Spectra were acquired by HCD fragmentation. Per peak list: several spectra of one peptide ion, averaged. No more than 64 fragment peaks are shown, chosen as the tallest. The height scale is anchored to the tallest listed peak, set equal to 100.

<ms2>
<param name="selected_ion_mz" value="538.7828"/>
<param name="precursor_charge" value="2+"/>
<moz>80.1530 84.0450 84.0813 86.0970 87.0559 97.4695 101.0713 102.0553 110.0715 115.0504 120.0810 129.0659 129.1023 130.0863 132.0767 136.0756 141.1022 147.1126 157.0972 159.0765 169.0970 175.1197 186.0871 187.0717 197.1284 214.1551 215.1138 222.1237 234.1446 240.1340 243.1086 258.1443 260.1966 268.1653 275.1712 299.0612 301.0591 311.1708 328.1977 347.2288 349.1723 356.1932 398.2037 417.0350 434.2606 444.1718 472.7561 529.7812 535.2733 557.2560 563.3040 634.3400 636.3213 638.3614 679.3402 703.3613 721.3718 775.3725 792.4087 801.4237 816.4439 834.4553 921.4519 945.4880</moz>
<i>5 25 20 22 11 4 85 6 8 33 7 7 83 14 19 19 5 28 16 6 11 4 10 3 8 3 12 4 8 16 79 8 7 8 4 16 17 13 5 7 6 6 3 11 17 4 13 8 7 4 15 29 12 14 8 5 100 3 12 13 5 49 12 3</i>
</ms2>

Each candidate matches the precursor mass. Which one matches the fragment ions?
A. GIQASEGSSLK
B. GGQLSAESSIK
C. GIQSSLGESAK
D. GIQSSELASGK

Option B. How many b and y ions match? 4 for A, 11 for B, 1 for C and 1 for D.

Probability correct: 99%
Peak annotations: 84.0450 imm(E-H2O); 84.0813 imm(K-NH3); 86.0970 imm(L/I); 87.0559 a2; 101.0713 imm(Q); 102.0553 imm(E); 115.0504 b2; 129.1023 y1-H2O; 130.0863 y1-NH3; 147.1126 y1; 159.0765 int. SA; 186.0871 int. GQ; 215.1138 a3; 243.1086 b3; 260.1966 y2; 328.1977 a4; 347.2288 y3; 356.1932 b4; 434.2606 y4; 472.7561 y9-H2O 2+; 529.7812 prec-H2O 2+; 563.3040 y5; 634.3400 y6; 703.3613 y7-H2O; 721.3718 y7; 816.4439 y8-H2O; 834.4553 y8; 945.4880 y9-NH3